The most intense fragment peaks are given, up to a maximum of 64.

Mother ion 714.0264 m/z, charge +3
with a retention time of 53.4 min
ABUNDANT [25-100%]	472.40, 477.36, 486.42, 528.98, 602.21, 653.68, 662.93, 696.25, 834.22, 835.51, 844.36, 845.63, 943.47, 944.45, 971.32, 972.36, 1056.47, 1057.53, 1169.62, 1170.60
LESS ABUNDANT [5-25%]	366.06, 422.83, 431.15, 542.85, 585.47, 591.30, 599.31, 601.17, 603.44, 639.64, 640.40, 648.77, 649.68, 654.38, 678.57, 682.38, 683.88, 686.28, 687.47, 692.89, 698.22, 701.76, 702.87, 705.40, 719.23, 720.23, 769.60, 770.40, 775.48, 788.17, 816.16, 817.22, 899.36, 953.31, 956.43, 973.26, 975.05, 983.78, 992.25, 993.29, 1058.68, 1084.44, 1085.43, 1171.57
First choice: [+229.1629]-EQDLEVILHN[+0.9840]GAC[+57.0215]GAGAR
Assignment confidence: good
Formula: C86[13C]4H147N26[15N]O31S
Calculated monoisotopic mass: 2139.0582 Da
Precursor mass error: -0.4 ppm
Bond coverage: 9 of 17
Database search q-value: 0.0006
Residues whose order the peaks leave open: E1-D3, L4-E5, G11-A12, G14-R18
Ions assigned: 431.15 -> y(5); 591.30 -> y(6) +C[+57.0215]; 719.23 -> y(8) +GA; 834.22 -> y(9) +N[+0.9840]; 971.32 -> y(10) +H; 486.42 -> y(10)^2; 1084.44 -> y(11) +L; 542.85 -> y(11)^2; 599.31 -> y(12)^2 +I; 648.77 -> y(13)^2 +V; 602.21 -> b(3) +[+229.1629]-EQD; 844.36 -> b(5) +LE; 943.47 -> b(6) +V; 1056.47 -> b(7) +I; 1169.62 -> b(8) +L; 585.47 -> b(8)^2; 653.68 -> b(9)^2 +H; 775.48 -> b(12)^2 +N[+0.9840]GA; 944.45 -> b(6) 13C; 972.36 -> y(10) 13C; 1057.53 -> b(7) 13C; 1170.60 -> b(8) 13C

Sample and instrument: Biological source: Sus scrofa domesticus. Experimental condition: material: lung tissue; tmt mix: control and hydrogen sulfide inhalation lung samples; fraction: fraction 4. Protease for the digest: trypsin. The peptide ions were fragmented by CID; the mass spectrometer was Orbitrap Fusion Lumos. Fragment tolerance: 0.5 m/z.